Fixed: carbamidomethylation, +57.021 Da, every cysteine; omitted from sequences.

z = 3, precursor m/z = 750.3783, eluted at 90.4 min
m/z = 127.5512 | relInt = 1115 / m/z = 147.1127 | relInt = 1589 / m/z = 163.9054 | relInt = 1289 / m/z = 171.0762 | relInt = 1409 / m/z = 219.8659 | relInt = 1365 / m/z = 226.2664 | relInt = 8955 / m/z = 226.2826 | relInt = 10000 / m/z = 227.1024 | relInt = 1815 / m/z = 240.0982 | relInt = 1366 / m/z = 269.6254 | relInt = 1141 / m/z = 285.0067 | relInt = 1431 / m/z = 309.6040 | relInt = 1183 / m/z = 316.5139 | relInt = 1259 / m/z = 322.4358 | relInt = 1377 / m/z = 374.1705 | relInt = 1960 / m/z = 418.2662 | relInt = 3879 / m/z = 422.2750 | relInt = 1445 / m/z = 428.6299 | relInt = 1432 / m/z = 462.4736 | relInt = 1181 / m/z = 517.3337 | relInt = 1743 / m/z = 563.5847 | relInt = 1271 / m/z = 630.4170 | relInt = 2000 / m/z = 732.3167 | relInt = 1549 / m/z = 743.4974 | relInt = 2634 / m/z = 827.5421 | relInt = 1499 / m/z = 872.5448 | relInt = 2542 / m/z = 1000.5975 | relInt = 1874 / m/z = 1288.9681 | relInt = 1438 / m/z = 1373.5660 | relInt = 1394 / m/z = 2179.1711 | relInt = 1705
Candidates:
1. EAPEFTEQSTEQEILVTGIK (prob. 90%)
Mods: none
Theoretical neutral mass: 2248.1111 Da
Precursor mass error: +0.9 ppm
Intensity explained: 30%
Bonds covered: 7 of 19
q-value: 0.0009
Source protein: ATP synthase subunit beta, mitochondrial (ATP2, P38482)
Species: Chlamydomonas reinhardtii
Measured neutral mass: 2248.113 Da
Fragment ions:
m/z = 127.5512 | relInt = 1115 | id = n/a / m/z = 147.1127 | relInt = 1589 | id = y1 / m/z = 163.9054 | relInt = 1289 | id = n/a / m/z = 171.0762 | relInt = 1409 | id = n/a / m/z = 219.8659 | relInt = 1365 | id = n/a / m/z = 226.2664 | relInt = 8955 | id = n/a / m/z = 226.2826 | relInt = 10000 | id = n/a / m/z = 227.1024 | relInt = 1815 | id = n/a / m/z = 240.0982 | relInt = 1366 | id = n/a / m/z = 269.6254 | relInt = 1141 | id = n/a / m/z = 285.0067 | relInt = 1431 | id = n/a / m/z = 309.6040 | relInt = 1183 | id = n/a / m/z = 316.5139 | relInt = 1259 | id = n/a / m/z = 322.4358 | relInt = 1377 | id = n/a / m/z = 374.1705 | relInt = 1960 | id = PEF internal / m/z = 418.2662 | relInt = 3879 | id = y4 / m/z = 422.2750 | relInt = 1445 | id = n/a / m/z = 428.6299 | relInt = 1432 | id = n/a / m/z = 462.4736 | relInt = 1181 | id = n/a / m/z = 517.3337 | relInt = 1743 | id = y5 / m/z = 563.5847 | relInt = 1271 | id = n/a / m/z = 630.4170 | relInt = 2000 | id = y6 / m/z = 732.3167 | relInt = 1549 | id = PEFTEQ internal / m/z = 743.4974 | relInt = 2634 | id = y7 / m/z = 827.5421 | relInt = 1499 | id = n/a / m/z = 872.5448 | relInt = 2542 | id = y8 / m/z = 1000.5975 | relInt = 1874 | id = y9 / m/z = 1288.9681 | relInt = 1438 | id = n/a / m/z = 1373.5660 | relInt = 1394 | id = n/a / m/z = 2179.1711 | relInt = 1705 | id = n/a

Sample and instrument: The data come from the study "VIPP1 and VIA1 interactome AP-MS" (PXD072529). The study covers Synechocystis sp. PCC 6803 and Chlamydomonas reinhardtii. Sample details: extract: co-immunoprecipitation eluate, in-gel trypsin digest. Digestion: trypsin. Fragmentation = HCD.